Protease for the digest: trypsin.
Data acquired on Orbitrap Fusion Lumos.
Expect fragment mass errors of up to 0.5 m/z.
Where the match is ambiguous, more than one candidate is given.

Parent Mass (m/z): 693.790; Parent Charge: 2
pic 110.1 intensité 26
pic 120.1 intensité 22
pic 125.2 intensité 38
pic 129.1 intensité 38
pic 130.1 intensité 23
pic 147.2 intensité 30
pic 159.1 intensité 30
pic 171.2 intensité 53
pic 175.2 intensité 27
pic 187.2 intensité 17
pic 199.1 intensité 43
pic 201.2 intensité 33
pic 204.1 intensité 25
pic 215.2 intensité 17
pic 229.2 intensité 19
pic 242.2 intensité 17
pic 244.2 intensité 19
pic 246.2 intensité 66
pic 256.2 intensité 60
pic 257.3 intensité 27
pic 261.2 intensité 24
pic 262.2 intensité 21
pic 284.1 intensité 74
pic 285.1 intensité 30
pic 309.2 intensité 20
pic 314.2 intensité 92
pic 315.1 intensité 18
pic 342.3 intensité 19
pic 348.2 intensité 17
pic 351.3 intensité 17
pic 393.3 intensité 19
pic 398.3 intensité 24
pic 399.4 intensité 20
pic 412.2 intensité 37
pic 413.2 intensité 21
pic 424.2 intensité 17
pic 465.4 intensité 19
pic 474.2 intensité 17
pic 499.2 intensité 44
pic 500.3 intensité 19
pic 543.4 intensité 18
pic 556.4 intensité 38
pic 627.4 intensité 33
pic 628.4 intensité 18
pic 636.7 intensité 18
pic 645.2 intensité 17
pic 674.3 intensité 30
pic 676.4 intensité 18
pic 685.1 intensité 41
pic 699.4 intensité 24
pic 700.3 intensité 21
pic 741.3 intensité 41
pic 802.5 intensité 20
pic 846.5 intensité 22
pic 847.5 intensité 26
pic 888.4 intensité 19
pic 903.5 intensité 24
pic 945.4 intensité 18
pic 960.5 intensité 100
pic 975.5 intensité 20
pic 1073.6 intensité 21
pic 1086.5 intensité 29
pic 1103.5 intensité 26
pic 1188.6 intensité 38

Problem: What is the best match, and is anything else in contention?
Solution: [Gln->pyro-Glu]-QSQDGFNAYMSR
Confidence: confident
Next best: none found

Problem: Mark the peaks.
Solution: {"175.2": "y1", "262.2": "y2", "393.3": "y3", "556.4": "y4", "627.4": "y5", "741.3": "y6", "888.4": "y7", "945.4": "y8", "1188.6": "y10", "199.1": "b2", "499.2": "b5", "244.2": "y2-H2O", "309.2": "b3-H2O", "424.2": "b4-H2O", "171.2": "a2", "685.1": "prec-H2O(2+)", "120.1": "immonium F", "500.3": "b5 isotope", "628.4": "y5 isotope"}

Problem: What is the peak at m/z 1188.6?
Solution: The ion observed at m/z 1188.6 is y10. It represents the last 10 residues (QDGFNAYMSR), charge 1+.